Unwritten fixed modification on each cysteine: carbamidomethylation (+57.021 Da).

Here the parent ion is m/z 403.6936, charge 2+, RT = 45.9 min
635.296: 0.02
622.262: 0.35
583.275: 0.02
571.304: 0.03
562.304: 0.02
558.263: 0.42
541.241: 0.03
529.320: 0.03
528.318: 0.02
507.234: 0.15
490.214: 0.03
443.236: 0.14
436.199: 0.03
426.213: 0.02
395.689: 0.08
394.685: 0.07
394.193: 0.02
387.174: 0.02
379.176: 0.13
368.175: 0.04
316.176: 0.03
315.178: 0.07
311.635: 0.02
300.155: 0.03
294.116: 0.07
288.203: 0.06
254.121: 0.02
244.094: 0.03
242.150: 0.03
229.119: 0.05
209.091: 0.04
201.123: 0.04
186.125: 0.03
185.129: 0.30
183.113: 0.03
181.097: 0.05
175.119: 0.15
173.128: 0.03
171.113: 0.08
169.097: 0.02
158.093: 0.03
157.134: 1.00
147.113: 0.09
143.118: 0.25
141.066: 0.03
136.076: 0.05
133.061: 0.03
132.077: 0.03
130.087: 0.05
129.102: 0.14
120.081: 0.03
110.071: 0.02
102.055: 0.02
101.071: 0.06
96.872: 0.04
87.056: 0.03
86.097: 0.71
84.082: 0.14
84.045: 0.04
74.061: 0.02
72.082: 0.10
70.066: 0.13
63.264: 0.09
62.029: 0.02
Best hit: ALDQGM(ox)R, favoured or AIDQGM(ox)R, outside chance
Neutral mass: 805.373 Da
Interpreted peaks, taking the likeliest candidate: 84.045 imm Q-NH3, 86.097 imm L/I, 101.071 imm Q, 157.134 a2, 158.093 y1-NH3, 175.119 y1, 185.129 b2, 201.123 int LD-CO, 229.119 int LD, 244.094 int DQ, 254.121 y4++, 300.155 b3, 311.635 y5++, 315.178 y3-CH4SO, 368.175 y6++, 379.176 y3, 394.685 prec-H2O++, 443.236 y4-CH4SO, 507.234 y4, 558.263 y5-CH4SO, 622.262 y5

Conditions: The sample: organism: Synechococcus; treatment: cyanophage infection. Proteolysis: trypsin. Recorded with HCD fragmentation (instrument: Q Exactive).